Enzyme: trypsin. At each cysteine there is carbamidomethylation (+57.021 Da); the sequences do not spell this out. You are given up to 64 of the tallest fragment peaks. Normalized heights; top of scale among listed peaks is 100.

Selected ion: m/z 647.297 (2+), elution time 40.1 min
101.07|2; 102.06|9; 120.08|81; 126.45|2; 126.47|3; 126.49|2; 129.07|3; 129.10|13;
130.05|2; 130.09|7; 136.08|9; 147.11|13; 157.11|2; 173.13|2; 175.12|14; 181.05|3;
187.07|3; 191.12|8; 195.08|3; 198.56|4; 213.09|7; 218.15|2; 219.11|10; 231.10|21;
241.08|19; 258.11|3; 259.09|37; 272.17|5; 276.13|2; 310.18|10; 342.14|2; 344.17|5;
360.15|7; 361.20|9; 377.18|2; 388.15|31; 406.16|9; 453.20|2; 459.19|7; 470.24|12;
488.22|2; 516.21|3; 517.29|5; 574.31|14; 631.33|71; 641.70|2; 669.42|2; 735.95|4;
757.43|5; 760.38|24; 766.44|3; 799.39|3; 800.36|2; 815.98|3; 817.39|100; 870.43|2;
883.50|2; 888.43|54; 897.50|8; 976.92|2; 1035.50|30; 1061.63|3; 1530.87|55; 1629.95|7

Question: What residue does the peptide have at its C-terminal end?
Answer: The residue is arginine (R).

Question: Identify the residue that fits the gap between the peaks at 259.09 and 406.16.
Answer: Taking the difference yields 147.07, in agreement with phenylalanine (F), residue mass 147.07.

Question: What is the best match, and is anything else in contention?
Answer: {"EEFAGEGGGVWR": 0.99}

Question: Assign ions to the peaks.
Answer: 101.07 [internal AG-CO], 102.06 [a1], 120.08 [imm. F], 129.07 [internal AG], 157.11 [y1-H2O], 175.12 [y1], 187.07 [internal GE], 191.12 [internal FA-CO], 219.11 [internal FA], 231.10 [a2], 241.08 [b2-H2O], 258.11 [internal AGE], 259.09 [b2], 276.13 [internal FAG], 344.17 [y2-NH3], 361.20 [y2], 388.15 [b3-H2O], 406.16 [b3], 459.19 [b4-H2O], 516.21 [b5-H2O], 517.29 [y4], 574.31 [y5], 631.33 [y6], 760.38 [y7], 799.39 [y8-H2O], 800.36 [y8-NH3], 817.39 [y8], 870.43 [y9-H2O], 888.43 [y9], 1035.50 [y10]

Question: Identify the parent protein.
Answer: Molybdopterin synthase catalytic subunit (cnxH, A0A8S8ZLD8), residues 175 to 186.

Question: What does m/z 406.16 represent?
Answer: That peak, m/z 406.16, is b3: the first 3 residues (EEF), charge 1+.